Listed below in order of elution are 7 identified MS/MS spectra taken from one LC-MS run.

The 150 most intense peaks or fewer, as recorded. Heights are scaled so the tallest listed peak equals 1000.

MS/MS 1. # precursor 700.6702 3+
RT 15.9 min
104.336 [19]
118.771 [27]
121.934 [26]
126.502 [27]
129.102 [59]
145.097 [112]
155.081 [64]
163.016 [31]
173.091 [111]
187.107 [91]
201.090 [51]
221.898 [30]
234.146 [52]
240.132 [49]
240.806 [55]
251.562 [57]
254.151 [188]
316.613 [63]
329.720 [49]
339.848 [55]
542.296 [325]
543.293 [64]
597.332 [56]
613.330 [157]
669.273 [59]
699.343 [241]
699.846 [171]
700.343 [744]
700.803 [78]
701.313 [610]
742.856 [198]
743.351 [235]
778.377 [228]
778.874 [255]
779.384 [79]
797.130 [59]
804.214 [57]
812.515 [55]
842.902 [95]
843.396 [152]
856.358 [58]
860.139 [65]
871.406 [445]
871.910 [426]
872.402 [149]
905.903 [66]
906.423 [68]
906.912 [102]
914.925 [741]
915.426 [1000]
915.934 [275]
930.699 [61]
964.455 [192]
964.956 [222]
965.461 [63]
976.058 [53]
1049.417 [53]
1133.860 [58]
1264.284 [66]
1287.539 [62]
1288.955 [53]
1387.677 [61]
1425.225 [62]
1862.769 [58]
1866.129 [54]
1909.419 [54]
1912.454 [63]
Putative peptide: ATVSGEASPARSSGNDAPPGGSK
Chance of being right: 0.90
Modifications: none
Order taken from the database: A1-T2, S4-G5, S8-A10, R11-D16, P18-G21, S22-K23
Peaks accounted for:
- 129.10: y1-H2O
- 145.10: a2
- 155.08: b2-H2O
- 173.09: b2
- 187.11: internal-VS
- 234.15: y2
- 254.15: b3-H2O
- 542.30: y6
- 613.33: y7
- 742.86: y16++
- 743.35: y16++ iso1
- 778.38: y17++
- 778.87: y17++ iso1
- 842.90: y18++
- 843.40: y18++ iso1
- 871.41: b10
- 872.40: b10 iso1
- 905.90: y20-H2O++
- 906.42: y20-NH3++
- 914.93: y20++
- 915.43: y20++ iso1
- 915.93: y20++ iso2
- 964.46: y21++
- 964.96: y21++ iso1
- 965.46: y21++ iso2

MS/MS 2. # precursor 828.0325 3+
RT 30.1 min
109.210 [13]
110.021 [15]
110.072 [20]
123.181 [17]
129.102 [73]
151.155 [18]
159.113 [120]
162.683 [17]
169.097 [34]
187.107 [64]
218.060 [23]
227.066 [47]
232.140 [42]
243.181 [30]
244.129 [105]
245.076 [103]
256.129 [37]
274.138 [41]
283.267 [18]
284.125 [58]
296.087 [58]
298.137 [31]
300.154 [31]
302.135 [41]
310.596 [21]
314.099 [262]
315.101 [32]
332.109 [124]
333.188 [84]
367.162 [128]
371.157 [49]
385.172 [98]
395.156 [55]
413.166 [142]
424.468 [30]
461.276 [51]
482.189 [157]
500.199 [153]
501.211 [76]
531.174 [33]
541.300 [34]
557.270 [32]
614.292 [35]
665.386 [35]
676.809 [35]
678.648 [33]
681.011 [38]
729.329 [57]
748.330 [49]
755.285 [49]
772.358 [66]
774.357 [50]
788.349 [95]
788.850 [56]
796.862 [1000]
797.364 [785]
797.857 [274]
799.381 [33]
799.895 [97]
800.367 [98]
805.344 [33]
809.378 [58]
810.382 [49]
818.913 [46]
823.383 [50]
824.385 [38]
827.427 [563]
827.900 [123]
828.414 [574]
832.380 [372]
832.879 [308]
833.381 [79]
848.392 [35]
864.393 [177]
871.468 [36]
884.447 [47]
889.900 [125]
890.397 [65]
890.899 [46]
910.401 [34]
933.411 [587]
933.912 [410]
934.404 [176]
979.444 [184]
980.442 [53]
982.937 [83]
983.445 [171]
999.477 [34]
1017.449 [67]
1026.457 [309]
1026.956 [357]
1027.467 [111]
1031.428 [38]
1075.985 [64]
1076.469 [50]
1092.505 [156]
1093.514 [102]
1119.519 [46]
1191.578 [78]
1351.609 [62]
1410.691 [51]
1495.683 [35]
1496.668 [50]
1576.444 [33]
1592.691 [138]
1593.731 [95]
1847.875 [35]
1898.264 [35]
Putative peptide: EDSVSVSDAPGSC[+57.0215]VIDC[+57.0215]NEKTGR
Chance of being right: 0.99
Modifications: carbamidomethylation on C13 and carbamidomethylation on C17
Order taken from the database: E1-D2, G11-S12, C17-E19, G22-R23
Peaks accounted for:
- 159.11: internal-SV-CO
- 169.10: internal-AP
- 187.11: internal-SV
- 227.07: b2-H2O
- 232.14: y2
- 245.08: b2
- 256.13: internal-SVS-H2O
- 274.14: internal-SVS
- 284.13: internal-DAP
- 302.14: internal-DSV
- 314.10: b3-H2O
- 315.10: b3-H2O iso1
- 332.11: b3
- 333.19: y3
- 371.16: internal-SDAP
- 413.17: b4-H2O
- 461.28: y4
- 500.20: b5-H2O
- 501.21: internal-PGSC[+57.0215]V
- 614.29: internal-PGSC[+57.0215]VI
- 748.33: y13++
- 788.35: y14-NH3++
- 788.85: y14-NH3++ iso1
- 796.86: y14++
- 797.36: y14++ iso1
- 823.38: y15-H2O++
- 832.38: y15++
- 832.88: y15++ iso1
- 833.38: y15++ iso2
- 864.39: y7
- 889.90: y16++
- 890.40: y16++ iso1
- 890.90: y16++ iso2
- 933.41: y17++
- 933.91: y17++ iso1
- 979.44: y8
- 980.44: y8 iso1
- 982.94: y18++
- 983.45: y18++ iso1
- 1017.45: y19-H2O++
- 1026.46: y19++
- 1026.96: y19++ iso1
- 1027.47: y19++ iso2
- 1075.99: y20++
- 1092.51: y9
- 1093.51: y9 iso1
- 1119.52: y21++
- 1191.58: y10
- 1351.61: y11
- 1495.68: y13
- 1592.69: y14

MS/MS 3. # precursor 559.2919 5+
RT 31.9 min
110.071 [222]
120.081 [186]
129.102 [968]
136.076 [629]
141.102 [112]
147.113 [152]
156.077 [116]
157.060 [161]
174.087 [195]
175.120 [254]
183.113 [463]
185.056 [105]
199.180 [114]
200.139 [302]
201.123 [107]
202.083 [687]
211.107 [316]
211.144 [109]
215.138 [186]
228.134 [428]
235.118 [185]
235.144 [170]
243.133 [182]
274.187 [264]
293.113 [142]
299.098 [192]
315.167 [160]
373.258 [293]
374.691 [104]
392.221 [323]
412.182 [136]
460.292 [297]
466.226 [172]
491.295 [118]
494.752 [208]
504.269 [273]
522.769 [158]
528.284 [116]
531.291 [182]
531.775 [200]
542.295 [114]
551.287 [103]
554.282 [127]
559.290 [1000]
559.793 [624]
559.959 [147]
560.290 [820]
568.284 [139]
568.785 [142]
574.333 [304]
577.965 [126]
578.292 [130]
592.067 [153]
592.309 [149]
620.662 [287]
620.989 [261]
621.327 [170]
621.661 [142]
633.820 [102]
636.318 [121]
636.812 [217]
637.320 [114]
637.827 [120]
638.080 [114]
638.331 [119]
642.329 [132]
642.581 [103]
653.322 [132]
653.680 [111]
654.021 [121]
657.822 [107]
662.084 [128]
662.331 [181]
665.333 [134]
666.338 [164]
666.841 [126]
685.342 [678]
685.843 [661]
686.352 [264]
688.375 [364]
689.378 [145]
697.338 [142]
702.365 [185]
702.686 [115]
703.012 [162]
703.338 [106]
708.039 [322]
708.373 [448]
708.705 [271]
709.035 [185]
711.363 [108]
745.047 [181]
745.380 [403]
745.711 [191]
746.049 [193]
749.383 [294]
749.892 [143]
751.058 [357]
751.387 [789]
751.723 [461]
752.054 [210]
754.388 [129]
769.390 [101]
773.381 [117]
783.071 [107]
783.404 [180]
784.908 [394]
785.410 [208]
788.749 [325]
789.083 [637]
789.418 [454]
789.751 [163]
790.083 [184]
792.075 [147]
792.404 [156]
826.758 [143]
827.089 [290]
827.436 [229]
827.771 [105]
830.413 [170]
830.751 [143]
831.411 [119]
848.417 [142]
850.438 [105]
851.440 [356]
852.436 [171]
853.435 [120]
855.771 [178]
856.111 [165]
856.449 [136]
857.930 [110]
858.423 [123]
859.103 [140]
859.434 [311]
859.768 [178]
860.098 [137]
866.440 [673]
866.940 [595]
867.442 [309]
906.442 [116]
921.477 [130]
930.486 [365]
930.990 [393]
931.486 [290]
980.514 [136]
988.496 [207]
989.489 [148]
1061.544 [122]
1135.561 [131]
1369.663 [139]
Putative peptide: LNSNLEYVKYAKPHFHYNNSVVR
Chance of being right: 0.99
Modifications: none
Order taken from the database: L1-N2
Peaks accounted for:
- 110.07: immonium H
- 120.08: immonium F
- 136.08: immonium Y
- 174.09: internal-NS-CO
- 175.12: y1
- 200.14: a2
- 202.08: internal-NS
- 211.11: b2-NH3
- 215.14: internal-LE-CO
- 228.13: b2
- 235.12: internal-PH
- 243.13: internal-LE
- 274.19: y2
- 293.11: internal-EY
- 315.17: b3
- 373.26: y3
- 412.18: b4-NH3
- 460.29: y4
- 491.30: internal-KYAK
- 494.75: y8++
- 522.77: b9-NH3++
- 531.29: b9++
- 542.30: b5
- 559.29: precursor^5
- 568.28: y9++
- 568.79: y9++ iso1
- 574.33: y5
- 577.97: y14+++
- 620.66: y15+++
- 636.81: y10++
- 653.32: b6-H2O
- 653.68: y16+++
- 654.02: y16+++ iso1
- 685.34: y11++
- 685.84: y11++ iso1
- 688.38: y6
- 689.38: y6 iso1
- 702.37: b17+++
- 708.04: y17+++
- 708.37: y17+++ iso1
- 708.71: y17+++ iso2
- 709.04: y17+++ iso3
- 749.38: y12++
- 751.06: y18+++
- 751.39: y18+++ iso1
- 751.72: y18+++ iso2
- 752.05: y18+++ iso3
- 784.91: y13++
- 785.41: y13++ iso1
- 788.75: y19+++
- 789.08: y19+++ iso1
- 789.42: y19+++ iso2
- 789.75: y19+++ iso3
- 826.76: y20+++
- 827.09: y20+++ iso1
- 851.44: y7
- 852.44: y7 iso1
- 853.44: y7 iso2
- 855.77: y21+++
- 856.11: y21+++ iso1
- 856.45: y21+++ iso2
- 857.93: y14-NH3++
- 866.44: y14++
- 866.94: y14++ iso1
- 867.44: y14++ iso2
- 921.48: y15-H2O++
- 930.49: y15++
- 930.99: y15++ iso1
- 931.49: precursor+++
- 988.50: y8
- 1135.56: y9
- 1369.66: y11

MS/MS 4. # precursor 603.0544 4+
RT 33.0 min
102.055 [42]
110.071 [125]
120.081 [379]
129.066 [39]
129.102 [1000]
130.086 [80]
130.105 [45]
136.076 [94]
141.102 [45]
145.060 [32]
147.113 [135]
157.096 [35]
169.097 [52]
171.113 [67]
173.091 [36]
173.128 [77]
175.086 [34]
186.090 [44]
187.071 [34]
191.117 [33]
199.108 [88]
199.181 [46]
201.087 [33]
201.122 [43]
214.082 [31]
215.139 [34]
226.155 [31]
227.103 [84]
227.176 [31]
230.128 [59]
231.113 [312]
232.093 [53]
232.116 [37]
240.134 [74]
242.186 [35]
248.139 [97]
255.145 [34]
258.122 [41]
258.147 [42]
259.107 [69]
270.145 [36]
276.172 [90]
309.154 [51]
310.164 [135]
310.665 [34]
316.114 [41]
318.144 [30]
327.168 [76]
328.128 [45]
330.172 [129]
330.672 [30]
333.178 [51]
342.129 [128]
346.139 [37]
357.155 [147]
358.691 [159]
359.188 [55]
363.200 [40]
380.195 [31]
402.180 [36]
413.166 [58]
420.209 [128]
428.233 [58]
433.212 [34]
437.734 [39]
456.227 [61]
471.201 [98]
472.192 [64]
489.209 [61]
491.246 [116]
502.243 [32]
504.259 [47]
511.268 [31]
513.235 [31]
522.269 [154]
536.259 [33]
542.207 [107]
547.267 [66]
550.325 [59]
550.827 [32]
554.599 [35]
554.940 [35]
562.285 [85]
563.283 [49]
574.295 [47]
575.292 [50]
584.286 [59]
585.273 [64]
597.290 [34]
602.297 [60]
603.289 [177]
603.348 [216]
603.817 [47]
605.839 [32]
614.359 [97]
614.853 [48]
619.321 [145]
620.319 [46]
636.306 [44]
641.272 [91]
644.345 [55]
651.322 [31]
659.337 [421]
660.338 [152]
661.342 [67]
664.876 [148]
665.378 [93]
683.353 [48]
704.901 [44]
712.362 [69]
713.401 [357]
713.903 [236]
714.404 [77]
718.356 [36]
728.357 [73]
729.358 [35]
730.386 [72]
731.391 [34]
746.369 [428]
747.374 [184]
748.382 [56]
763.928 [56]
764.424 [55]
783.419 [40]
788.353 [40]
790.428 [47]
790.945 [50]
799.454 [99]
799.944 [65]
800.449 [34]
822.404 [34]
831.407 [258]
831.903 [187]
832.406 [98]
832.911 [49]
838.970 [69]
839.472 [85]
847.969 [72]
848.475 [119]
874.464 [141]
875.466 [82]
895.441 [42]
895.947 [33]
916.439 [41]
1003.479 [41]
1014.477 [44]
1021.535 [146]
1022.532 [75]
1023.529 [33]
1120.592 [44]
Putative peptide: QFSGSLKPEDAEVFKSPAASGEK
Chance of being right: 0.99
Modifications: none
Order taken from the database: Q1-L6, P8-E9, D10-E12, G21-E22
Peaks accounted for:
- 102.06: immonium E
- 120.08: immonium F
- 129.10: y1-H2O
- 130.09: y1-NH3
- 130.11: y1-H2O iso1
- 147.11: y1
- 214.08: internal-SGS-H2O
- 232.09: internal-SGS
- 240.13: internal-PAA
- 248.14: a2
- 258.12: b2-H2O
- 258.15: y2-H2O
- 259.11: b2-NH3
- 316.11: internal-EDA
- 327.17: internal-SPAA
- 330.17: y7++
- 330.67: y7++ iso1
- 333.18: y3
- 342.13: internal-PED
- 346.14: b3-NH3
- 363.20: internal-FKS
- 402.18: b4-H2O
- 413.17: internal-PEDA
- 420.21: y4
- 437.73: y9++
- 489.21: b5-H2O
- 491.25: y5
- 511.27: y10++
- 536.26: b10-H2O++
- 542.21: internal-PEDAE
- 554.60: y16+++
- 562.29: y6
- 584.29: b16+++
- 636.31: b12-H2O++
- 659.34: y7
- 660.34: y7 iso1
- 661.34: y7 iso2
- 718.36: y14++
- 728.36: y8-H2O
- 729.36: y8-H2O iso1
- 730.39: b7-H2O
- 731.39: b7-H2O iso1
- 746.37: y8
- 747.37: y8 iso1
- 748.38: y8 iso2
- 822.40: y16-H2O++
- 831.41: y16++
- 831.90: y16++ iso1
- 832.41: y16++ iso2
- 832.91: y16++ iso3
- 874.46: y9
- 875.47: y9 iso1
- 895.44: y17++
- 895.95: y17++ iso1
- 1021.54: y10
- 1022.53: y10 iso1
- 1023.53: y10 iso2
- 1120.59: y11

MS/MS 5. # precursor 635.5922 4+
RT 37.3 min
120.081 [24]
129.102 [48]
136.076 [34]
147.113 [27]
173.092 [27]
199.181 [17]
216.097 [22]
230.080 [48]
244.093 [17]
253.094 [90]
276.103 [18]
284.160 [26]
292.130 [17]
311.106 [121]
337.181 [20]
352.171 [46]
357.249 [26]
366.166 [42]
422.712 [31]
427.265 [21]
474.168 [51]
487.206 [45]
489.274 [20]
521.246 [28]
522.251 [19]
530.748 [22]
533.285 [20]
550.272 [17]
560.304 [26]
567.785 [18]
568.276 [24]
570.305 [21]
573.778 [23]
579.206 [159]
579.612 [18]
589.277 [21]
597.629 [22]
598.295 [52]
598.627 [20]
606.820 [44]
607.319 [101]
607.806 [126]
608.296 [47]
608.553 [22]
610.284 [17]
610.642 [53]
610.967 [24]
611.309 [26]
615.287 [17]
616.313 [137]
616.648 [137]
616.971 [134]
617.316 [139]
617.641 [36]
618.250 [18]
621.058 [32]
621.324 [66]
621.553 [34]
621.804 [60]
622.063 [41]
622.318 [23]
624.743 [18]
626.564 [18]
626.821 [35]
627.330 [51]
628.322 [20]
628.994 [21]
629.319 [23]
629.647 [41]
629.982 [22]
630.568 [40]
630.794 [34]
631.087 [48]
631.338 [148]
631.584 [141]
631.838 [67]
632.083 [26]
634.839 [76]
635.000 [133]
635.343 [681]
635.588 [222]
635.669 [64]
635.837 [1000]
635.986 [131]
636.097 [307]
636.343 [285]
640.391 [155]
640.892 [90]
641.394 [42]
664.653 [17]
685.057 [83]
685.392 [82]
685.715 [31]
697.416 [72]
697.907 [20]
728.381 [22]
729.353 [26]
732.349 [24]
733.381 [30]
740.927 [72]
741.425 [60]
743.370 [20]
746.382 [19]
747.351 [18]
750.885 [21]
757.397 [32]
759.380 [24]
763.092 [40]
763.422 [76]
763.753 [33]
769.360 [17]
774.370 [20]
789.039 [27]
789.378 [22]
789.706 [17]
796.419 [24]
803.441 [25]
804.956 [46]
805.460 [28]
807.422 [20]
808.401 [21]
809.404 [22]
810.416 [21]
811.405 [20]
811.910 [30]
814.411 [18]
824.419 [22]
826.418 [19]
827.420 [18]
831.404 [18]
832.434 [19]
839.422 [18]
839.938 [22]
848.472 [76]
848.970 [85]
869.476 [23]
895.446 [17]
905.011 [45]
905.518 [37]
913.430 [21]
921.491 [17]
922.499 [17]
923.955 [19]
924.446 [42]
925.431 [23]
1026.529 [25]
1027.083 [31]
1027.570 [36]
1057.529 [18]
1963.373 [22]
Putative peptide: DHPHPFLSQSNPPTRISSALPLK
Chance of being right: 0.90
Modifications: none
Order taken from the database: D1-H2, P3-H4, P5-F6, P12-L20, P21-L22
Peaks accounted for:
- 120.08: immonium F
- 129.10: y1-H2O
- 147.11: y1
- 253.09: b2
- 357.25: y3
- 366.17: b6++
- 422.71: b7++
- 427.27: y12+++
- 487.21: b4
- 521.25: b9-H2O++
- 573.78: b10++
- 630.79: b11++
- 631.09: precursor-H2O++++
- 631.34: precursor-NH3++++
- 631.58: precursor-NH3++++ iso1
- 631.84: precursor-NH3++++ iso2
- 632.08: precursor-NH3++++ iso3
- 635.59: precursor++++
- 640.39: y12++
- 640.89: y12++ iso1
- 641.39: y12++ iso2
- 685.06: y19+++
- 685.39: y19+++ iso1
- 697.42: y13++
- 728.38: b20+++
- 740.93: y14++
- 741.43: y14++ iso1
- 763.09: y21+++
- 763.42: y21+++ iso1
- 763.75: y21+++ iso2
- 769.36: b14-H2O++
- 804.96: y15++
- 805.46: y15++ iso1
- 826.42: b7-H2O
- 827.42: b7-H2O iso1
- 848.47: y16++
- 848.97: y16++ iso1
- 905.01: y17++
- 905.52: y17++ iso1
- 913.43: b8-H2O
- 1026.53: b19-H2O++
- 1027.08: y19++

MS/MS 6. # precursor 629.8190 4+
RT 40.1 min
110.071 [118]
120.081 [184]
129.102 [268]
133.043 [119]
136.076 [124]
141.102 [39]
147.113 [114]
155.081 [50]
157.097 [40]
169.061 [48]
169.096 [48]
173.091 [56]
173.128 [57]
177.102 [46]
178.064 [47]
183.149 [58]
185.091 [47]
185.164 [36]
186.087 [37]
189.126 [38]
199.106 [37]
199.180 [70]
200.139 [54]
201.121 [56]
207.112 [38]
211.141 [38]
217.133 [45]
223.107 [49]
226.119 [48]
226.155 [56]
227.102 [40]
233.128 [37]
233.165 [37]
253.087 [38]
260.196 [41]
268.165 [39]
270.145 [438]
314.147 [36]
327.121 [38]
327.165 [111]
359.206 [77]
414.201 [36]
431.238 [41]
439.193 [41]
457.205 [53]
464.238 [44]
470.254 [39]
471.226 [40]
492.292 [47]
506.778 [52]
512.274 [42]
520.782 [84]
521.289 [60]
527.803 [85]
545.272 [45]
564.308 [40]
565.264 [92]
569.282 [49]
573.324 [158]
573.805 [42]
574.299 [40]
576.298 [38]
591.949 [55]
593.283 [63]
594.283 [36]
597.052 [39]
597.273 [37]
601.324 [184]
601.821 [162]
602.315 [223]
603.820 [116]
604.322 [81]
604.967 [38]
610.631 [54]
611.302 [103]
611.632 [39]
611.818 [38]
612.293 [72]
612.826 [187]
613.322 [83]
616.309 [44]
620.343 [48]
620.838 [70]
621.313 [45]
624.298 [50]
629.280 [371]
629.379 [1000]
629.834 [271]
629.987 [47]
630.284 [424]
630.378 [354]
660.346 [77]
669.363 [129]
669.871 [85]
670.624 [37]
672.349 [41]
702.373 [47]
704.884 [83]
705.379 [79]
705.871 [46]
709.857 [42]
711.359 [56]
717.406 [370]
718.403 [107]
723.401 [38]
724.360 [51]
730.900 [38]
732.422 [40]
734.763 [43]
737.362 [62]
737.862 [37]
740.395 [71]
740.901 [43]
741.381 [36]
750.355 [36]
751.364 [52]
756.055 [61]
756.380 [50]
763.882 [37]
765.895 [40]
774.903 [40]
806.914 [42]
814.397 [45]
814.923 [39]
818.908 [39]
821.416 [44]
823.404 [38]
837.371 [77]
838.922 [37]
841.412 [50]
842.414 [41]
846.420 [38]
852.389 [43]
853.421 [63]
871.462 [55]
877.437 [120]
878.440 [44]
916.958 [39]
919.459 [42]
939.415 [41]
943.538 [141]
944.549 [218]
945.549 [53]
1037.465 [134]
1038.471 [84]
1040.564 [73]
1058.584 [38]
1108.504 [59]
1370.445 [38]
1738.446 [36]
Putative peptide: KASKPC[+57.0215]SPALPSLAAC[+57.0215]C[+57.0215]PQGFLR
Chance of being right: 0.99
Modifications: carbamidomethylation on C6, carbamidomethylation on C16 and carbamidomethylation on C17
Order taken from the database: K1-A2, S3-C6, S7-A9, P11-S12, P18-Q19, G20-R23
Peaks accounted for:
- 120.08: immonium F
- 133.04: immonium C(cam)
- 200.14: b2
- 270.15: b3-NH3
- 359.21: y6++
- 464.24: b9++
- 470.25: b14+++
- 492.29: y4
- 512.27: b10-NH3++
- 520.78: b10++
- 603.82: b12-H2O++
- 604.32: b12-H2O++ iso1
- 612.83: b12++
- 613.32: b12++ iso1
- 669.36: b13++
- 672.35: b6
- 704.88: b14++
- 705.38: b14++ iso1
- 717.41: y6
- 718.40: y6 iso1
- 740.40: b15++
- 740.90: b15++ iso1
- 877.44: y7
- 878.44: y7 iso1
- 1037.47: y8
- 1038.47: y8 iso1
- 1040.56: b10
- 1108.50: y9

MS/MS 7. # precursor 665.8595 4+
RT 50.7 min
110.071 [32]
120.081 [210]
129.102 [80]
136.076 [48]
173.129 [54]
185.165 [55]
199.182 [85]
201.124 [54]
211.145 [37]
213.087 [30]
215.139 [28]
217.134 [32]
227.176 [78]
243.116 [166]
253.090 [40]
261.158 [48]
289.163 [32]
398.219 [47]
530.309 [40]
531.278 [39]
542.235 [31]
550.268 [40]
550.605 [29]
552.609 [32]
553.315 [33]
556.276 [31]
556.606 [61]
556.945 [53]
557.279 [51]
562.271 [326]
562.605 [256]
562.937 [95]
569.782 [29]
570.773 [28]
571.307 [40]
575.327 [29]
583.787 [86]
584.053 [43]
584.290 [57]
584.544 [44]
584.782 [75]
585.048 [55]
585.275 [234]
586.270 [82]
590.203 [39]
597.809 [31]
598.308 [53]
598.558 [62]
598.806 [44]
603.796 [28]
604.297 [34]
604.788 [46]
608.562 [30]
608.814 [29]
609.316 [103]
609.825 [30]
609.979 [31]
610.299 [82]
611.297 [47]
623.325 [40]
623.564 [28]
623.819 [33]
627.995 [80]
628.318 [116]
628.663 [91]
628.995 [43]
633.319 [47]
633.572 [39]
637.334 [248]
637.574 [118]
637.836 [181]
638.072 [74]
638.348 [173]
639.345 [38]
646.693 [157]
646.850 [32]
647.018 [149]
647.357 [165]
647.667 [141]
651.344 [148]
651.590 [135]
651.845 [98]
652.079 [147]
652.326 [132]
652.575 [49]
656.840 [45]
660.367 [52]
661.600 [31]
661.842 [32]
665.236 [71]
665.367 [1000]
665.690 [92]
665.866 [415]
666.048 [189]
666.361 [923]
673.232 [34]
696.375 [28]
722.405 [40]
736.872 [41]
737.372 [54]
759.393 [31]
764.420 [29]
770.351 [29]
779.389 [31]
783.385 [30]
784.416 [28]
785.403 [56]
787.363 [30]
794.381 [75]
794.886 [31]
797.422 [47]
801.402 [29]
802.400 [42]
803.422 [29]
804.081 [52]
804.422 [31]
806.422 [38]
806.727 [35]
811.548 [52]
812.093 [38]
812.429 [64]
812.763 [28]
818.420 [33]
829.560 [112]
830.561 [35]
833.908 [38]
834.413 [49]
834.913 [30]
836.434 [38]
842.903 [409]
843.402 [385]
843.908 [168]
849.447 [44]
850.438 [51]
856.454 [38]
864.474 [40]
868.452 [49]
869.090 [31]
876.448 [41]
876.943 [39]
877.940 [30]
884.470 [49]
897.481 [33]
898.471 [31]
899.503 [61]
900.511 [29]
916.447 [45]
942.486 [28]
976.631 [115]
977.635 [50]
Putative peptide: LLLKFITFPDGC[+57.0215]QDISTSLIHNK
Chance of being right: 0.90
Modifications: carbamidomethylation on C12
Order taken from the database: L3-T7, G11-I15, S16-I20, N22-K23
Peaks accounted for:
- 110.07: immonium H
- 120.08: immonium F
- 129.10: y1-H2O
- 199.18: a2
- 227.18: b2
- 261.16: y2
- 398.22: y3
- 562.27: y15+++
- 562.61: y15+++ iso1
- 562.94: y15+++ iso2
- 661.60: precursor-NH3++++
- 665.87: precursor++++
- 673.23: internal-PDGC[+57.0215]QD
- 736.87: y13++
- 737.37: y13++ iso1
- 794.38: y14++
- 794.89: y14++ iso1
- 811.55: b7-H2O
- 812.09: y21+++
- 812.43: y21+++ iso1
- 812.76: y21+++ iso2
- 829.56: b7
- 830.56: b7 iso1
- 833.91: y15-H2O++
- 834.41: y15-H2O++ iso1
- 834.91: y15-H2O++ iso2
- 842.90: y15++
- 843.40: y15++ iso1
- 843.91: y15++ iso2
- 899.50: y8
- 900.51: y8 iso1
- 916.45: y16++
- 976.63: b8
- 977.64: b8 iso1

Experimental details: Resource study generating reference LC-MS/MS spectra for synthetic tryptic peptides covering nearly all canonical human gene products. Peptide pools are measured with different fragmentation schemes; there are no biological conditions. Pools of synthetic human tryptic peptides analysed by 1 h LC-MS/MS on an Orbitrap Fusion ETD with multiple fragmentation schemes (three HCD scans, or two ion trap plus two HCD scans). Experimental condition: run type: standard. The spectra were recorded with HCD fragmentation. These are synthetic peptides, not a digest.